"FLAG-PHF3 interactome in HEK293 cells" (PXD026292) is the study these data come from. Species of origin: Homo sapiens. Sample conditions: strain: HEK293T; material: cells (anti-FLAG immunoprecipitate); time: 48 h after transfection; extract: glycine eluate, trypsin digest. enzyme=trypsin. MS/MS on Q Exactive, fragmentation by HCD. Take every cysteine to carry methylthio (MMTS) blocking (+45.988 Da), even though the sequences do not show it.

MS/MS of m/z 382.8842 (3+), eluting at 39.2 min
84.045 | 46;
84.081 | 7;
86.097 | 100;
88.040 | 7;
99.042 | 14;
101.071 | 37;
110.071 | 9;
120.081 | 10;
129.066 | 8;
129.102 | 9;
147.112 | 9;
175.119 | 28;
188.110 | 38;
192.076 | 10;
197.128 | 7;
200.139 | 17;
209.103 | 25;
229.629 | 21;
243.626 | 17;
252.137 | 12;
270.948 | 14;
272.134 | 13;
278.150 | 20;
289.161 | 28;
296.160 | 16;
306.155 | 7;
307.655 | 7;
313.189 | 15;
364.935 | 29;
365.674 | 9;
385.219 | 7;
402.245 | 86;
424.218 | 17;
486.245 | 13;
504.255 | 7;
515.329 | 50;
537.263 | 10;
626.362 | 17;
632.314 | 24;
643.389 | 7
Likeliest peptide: AHPPTQILNR, probability 99%
Modified residues: none | Formula: C50H83N17O14 | Calculated mass: 1145.6305 Da | Precursor error: +0.2 ppm | Explained intensity: 70% | Bond coverage: 7 of 9 | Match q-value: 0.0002 | Protein: OTU domain-containing protein 4 (OTUD4, Q01804) | Protein positions: 961-970 | Stretches of unproven order: A1-H2, P4-T5
What each peak is: Q-NH3 immonium 84.045, L/I immonium 86.097, Q immonium 101.071, H immonium 110.071, y1 175.119, b2 209.103, b5-H2O++ 243.626, y2-NH3 272.134, int. PPT-H2O 278.150, y2 289.161, int. PPT 296.160, b3 306.155, b6-H2O++ 307.655, y3-NH3 385.219, y3 402.245, int. PPTQ 424.218, b5-H2O 486.245, b5 504.255, y4 515.329, y5-NH3 626.362, b6 632.314, y5 643.389